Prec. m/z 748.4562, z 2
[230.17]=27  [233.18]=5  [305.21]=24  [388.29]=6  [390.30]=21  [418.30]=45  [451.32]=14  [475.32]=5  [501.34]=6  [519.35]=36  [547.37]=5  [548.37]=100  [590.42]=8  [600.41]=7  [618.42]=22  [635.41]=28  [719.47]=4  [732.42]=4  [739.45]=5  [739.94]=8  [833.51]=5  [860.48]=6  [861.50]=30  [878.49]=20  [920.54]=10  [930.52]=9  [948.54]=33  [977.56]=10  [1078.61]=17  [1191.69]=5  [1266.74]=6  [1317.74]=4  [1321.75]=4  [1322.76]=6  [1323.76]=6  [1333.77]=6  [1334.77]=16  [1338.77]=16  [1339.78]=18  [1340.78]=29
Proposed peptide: [TMTpro]-LTVENSPK[TMTpro] (0.99)
PTMs: a TMTpro tag on the N-terminus and a TMTpro tag on K8 | Chemical formula: C54[13C]14H116N12[15N]4O20 | Precursor mass error: +5.0 ppm | Matched intensity: 74% | Bond coverage: 6 of 7 | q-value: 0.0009 | From protein: Density-regulated protein (Denr, Q9CQJ6) | Location: 68-75 | Neutral mass: 1494.898 Da
Peak assignments:
[230.17]=27(unknown)  [233.18]=5(unknown)  [305.21]=24(tag ion)  [388.29]=6(unknown)  [390.30]=21(a1+)  [418.30]=45(b1+)  [451.32]=14(y1+)  [475.32]=5(unknown)  [501.34]=6(b2-H2O+)  [519.35]=36(b2+)  [547.37]=5(unknown)  [548.37]=100(y2+)  [590.42]=8(a3+)  [600.41]=7(b3-H2O+)  [618.42]=22(b3+)  [635.41]=28(y3+)  [719.47]=4(unknown)  [732.42]=4(y4-NH3+)  [739.45]=5(p-H2O++)  [739.94]=8(p-NH3++)  [833.51]=5(a5+)  [860.48]=6(y5-H2O+)  [861.50]=30(b5+)  [878.49]=20(y5+)  [920.54]=10(a6+)  [930.52]=9(b6-H2O+)  [948.54]=33(b6+)  [977.56]=10(y6+)  [1078.61]=17(y7+)  [1191.69]=5(unknown)  [1266.74]=6(unknown)  [1317.74]=4(unknown)  [1321.75]=4(unknown)  [1322.76]=6(unknown)  [1323.76]=6(unknown)  [1333.77]=6(unknown)  [1334.77]=16(unknown)  [1338.77]=16(unknown)  [1339.78]=18(unknown)  [1340.78]=29(unknown)

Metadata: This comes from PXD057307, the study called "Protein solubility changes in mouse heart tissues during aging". Sample source (organism): Mus musculus. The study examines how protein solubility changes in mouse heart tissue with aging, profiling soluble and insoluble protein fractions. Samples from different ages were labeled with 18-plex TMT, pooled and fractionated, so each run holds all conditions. Experimental condition: material: heart tissue; fraction: 40. Enzyme: trypsin. These are HCD spectra acquired on Q Exactive HF.